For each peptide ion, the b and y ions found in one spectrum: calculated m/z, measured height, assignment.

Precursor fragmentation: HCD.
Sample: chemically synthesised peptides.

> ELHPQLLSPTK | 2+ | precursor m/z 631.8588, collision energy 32
147.11 160 y1
243.13 50 b2
248.16 60 y2
345.21 290 y3
380.19 749 b3
432.25 200 y4
442.27 140 y8++
459.76 10 b8++
510.80 450 y9++
545.33 60 y5
567.34 30 y10++
605.30 30 b5
658.41 70 y6
718.39 60 b6
786.47 50 y7
831.47 70 b7
883.52 999 y8
918.50 90 b8
1020.58 40 y9
1116.60 20 b10

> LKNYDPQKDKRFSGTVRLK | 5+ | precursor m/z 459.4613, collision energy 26
147.11 40 y1
242.19 60 b2
317.66 30 b5++
355.22 20 y9+++
356.23 20 b3
397.92 999 y10+++
436.26 30 y11+++
478.96 80 y12+++
515.37 10 y4
519.29 10 b4
521.64 30 y13+++
532.32 40 y9++
551.78 260 b9++
553.99 260 y14+++
592.34 90 y15+++
596.37 50 y10++
634.32 190 b5
646.69 40 y16+++
653.88 20 y11++
684.70 20 y17+++
717.93 10 y12++

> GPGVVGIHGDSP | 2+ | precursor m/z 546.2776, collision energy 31
116.07 669 y1
155.08 470 b2
203.10 210 y2
212.10 579 b3
311.17 470 b4
410.24 160 b5
445.23 30 b10++
467.26 20 b6
488.75 50 b11++
512.21 450 y5
517.77 130 y11++
625.29 60 y6
682.32 529 y7
717.40 80 b8
774.43 20 b9
781.38 999 y8
880.45 110 y9
889.45 110 b10
937.47 460 y10
976.48 290 b11

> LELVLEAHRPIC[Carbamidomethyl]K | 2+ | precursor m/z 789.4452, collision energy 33
147.11 116 y1
243.13 999 b2
307.14 186 y2
356.22 697 b3
441.24 23 y7++
455.29 209 b4
505.76 46 y8++
517.28 186 y4
562.31 186 y9++
568.37 46 b5
611.84 163 y10++
668.38 349 y11++
673.38 186 y5
716.39 46 b12++
732.90 70 y12++
810.44 349 y6
881.48 372 y7
905.51 46 b8
1010.52 418 y8
1061.61 116 b9
1123.60 674 y9
1222.67 209 y10
1271.75 23 b11
1335.76 93 y11

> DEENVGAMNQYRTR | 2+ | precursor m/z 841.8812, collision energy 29
175.12 100 y1
245.08 110 b2
276.17 40 y2
374.12 70 b3
488.16 120 b4
520.26 10 y8++
548.77 50 y9++
587.23 80 b5
598.30 70 y10++
655.33 240 y11++
719.85 300 y12++
784.37 999 y13++
1096.53 70 y9

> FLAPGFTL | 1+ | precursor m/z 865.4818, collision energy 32
233.15 90 y2
261.16 200 b2
332.20 50 b3
380.22 70 y3
437.24 20 y4
486.27 20 b5
534.29 999 y5
605.33 170 y6
633.34 20 b6

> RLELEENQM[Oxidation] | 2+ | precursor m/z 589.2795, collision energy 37
166.05 999 y1
270.19 130 b2
294.11 40 y2
399.24 599 b3
408.15 40 y3
512.32 539 b4
641.36 929 b5
770.40 739 b6
884.45 719 b7
1012.51 250 b8

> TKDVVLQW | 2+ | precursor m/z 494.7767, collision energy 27
205.10 999 y1
230.15 70 b2
272.16 10 b5++
328.70 30 b6++
333.16 140 y2
345.18 60 b3
392.73 20 b7++
444.25 140 b4
446.24 60 y3
543.31 370 b5
545.31 30 y4
656.40 340 b6
784.46 569 b7
887.50 20 y7

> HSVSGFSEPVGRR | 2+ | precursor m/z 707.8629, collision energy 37
175.12 999 y1
225.10 916 b2
324.17 125 b3
584.36 375 y5
620.81 42 b12++
639.33 250 y12++
831.36 208 b8
1091.56 166 y10
1190.63 125 y11
1240.61 166 b12
1277.66 83 y12

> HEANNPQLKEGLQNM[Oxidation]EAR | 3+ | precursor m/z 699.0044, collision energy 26
175.12 120 y1
246.16 170 y2
267.11 380 b2
338.15 90 b3
375.20 80 y3
382.67 50 y6++
439.21 30 y7++
452.19 689 b4
467.72 40 y8++
516.76 210 b9++
522.23 110 y4
532.25 60 y9++
581.29 200 b10++
609.80 60 b11++
636.28 430 y5
652.84 100 y11++
666.34 230 b12++
730.37 110 b13++
764.34 579 y6
787.39 40 b14++
822.41 509 y14++
877.42 200 y7
879.43 130 y15++
914.95 330 y16++
925.43 70 b16++
934.44 999 y8
960.95 50 b17++
979.47 190 y17++
1032.52 90 b9
1063.48 769 y9
1161.56 50 b10

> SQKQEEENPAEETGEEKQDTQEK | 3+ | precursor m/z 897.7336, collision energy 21
147.11 128 y1
216.10 528 b2
344.19 314 b3
472.25 328 b4
503.25 100 y8++
505.26 328 y4
601.29 171 b5
646.80 157 y11++
730.34 171 b6
750.83 128 b13++
775.84 114 y13++
843.86 171 b15++
859.38 228 b7
859.89 357 y15++
908.38 157 b16++
916.91 542 y16++
972.43 114 b17++
973.42 328 b8
981.43 442 y17++
1045.95 385 y18++
1110.47 457 y19++
1174.50 999 y20++
1191.55 171 y10
1238.55 285 y21++
1273.04 214 b22++

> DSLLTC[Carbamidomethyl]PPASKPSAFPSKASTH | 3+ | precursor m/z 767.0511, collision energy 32
156.08 200 y1
203.07 80 b2
257.12 60 y2
316.15 250 b3
344.16 70 y3
364.19 40 y7++
415.19 60 y4
429.23 100 b4
530.28 60 b5
543.29 30 y5
565.29 30 y11++
629.33 10 y12++
630.32 20 y6
672.85 10 y13++
690.31 20 b6
708.37 20 y14++
727.37 180 y7
756.89 140 y15++
805.42 999 y16++
874.44 40 y8
885.44 160 y17++
935.96 140 y18++
945.48 10 y9
992.50 70 y19++
1032.51 20 y10
1129.56 180 y11
1257.66 20 y12
1344.69 10 y13